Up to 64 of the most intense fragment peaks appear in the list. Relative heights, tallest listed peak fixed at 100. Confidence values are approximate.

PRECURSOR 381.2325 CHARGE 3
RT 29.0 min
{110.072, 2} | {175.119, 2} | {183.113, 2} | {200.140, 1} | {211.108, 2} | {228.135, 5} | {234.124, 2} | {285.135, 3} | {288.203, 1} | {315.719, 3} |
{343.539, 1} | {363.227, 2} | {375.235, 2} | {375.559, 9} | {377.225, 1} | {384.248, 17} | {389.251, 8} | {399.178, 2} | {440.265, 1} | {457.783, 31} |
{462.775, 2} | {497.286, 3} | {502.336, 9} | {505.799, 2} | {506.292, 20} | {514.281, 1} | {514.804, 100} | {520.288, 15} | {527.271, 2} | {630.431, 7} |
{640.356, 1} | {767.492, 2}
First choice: INFHKITLR (confidence 99%)
PTMs: none; Cleavages seen: 8 of 8; Observed mass: 1140.676 Da; Order not shown by the fragments: none
Fragment matches:
{110.072, 2} = imm. H | {175.119, 2} = y1 | {183.113, 2} = unassigned | {200.140, 1} = a2 | {211.108, 2} = b2-NH3 | {228.135, 5} = b2 | {234.124, 2} = unassigned | {285.135, 3} = int. FH | {288.203, 1} = y2 | {315.719, 3} = y5++ |
{343.539, 1} = y8+++ | {363.227, 2} = unassigned | {375.235, 2} = unassigned | {375.559, 9} = precursor-NH3+++ | {377.225, 1} = b6++ | {384.248, 17} = y6++ | {389.251, 8} = y3 | {399.178, 2} = int. NFH | {440.265, 1} = unassigned | {457.783, 31} = y7++ |
{462.775, 2} = unassigned | {497.286, 3} = unassigned | {502.336, 9} = y4 | {505.799, 2} = y8-H2O++ | {506.292, 20} = y8-NH3++ | {514.281, 1} = unassigned | {514.804, 100} = y8++ | {520.288, 15} = unassigned | {527.271, 2} = int. NFHK | {630.431, 7} = y5 |
{640.356, 1} = b5 | {767.492, 2} = y6

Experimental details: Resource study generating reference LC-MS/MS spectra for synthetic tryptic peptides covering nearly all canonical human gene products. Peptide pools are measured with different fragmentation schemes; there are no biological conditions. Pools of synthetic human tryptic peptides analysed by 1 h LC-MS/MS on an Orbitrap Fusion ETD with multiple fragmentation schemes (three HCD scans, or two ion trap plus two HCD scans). Sample conditions: run type: standard. Dissociation method: HCD. The sample consists of synthetic peptides.